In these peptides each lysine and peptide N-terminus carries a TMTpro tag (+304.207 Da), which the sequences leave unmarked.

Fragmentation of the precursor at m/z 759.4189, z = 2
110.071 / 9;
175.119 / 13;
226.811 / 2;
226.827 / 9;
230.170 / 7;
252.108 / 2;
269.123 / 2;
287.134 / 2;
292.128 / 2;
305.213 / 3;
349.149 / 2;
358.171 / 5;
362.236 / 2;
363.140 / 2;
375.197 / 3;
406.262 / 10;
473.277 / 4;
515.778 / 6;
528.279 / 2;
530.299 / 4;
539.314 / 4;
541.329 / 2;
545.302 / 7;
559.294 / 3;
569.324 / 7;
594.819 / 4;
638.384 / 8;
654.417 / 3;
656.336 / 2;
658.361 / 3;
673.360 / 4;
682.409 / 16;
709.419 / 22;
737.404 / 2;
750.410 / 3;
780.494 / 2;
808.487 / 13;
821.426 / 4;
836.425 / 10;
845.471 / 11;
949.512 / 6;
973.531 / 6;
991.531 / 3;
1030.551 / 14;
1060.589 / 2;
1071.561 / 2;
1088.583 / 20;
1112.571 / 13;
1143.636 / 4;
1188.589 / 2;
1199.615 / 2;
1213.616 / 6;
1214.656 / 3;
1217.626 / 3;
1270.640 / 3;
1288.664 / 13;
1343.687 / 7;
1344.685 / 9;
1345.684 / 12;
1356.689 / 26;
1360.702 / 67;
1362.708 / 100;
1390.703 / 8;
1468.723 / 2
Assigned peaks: 175.119 [y(1) +R]; 375.197 [y(3) +AE]; 545.302 [y(5) +GI]; 673.360 [y(6) +Q]; 836.425 [y(7) +Y]; 949.512 [y(8) +L]; 1112.571 [y(9) +Y]; 406.262 [b(1) +T]; 569.324 [b(2) +Y]; 682.409 [b(3) +L]; 845.471 [b(4) +Y]; 973.531 [b(5) +Q]; 1030.551 [b(6) +G]; 1143.636 [b(7) +I]; 287.134 [y(2)-NH3]; 358.171 [y(3)-NH3]; 528.279 [y(5)-NH3]; 656.336 [y(6)-NH3]; 541.329 [a(2)]; 654.417 [a(3)]; 750.410 [precursor-H2O(2+)]; 349.149 [YQG internal]; 305.213 [tag ion]
Potential peptides:
#1 TYLYQGIAER (confidence 0.99)
PTMs: only the fixed ones
Theoretical neutral mass: 1516.8210 Da
Neutral mass: 1516.823 Da

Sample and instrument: The proteins had been digested by trypsin. These spectra were measured on Orbitrap Fusion Lumos.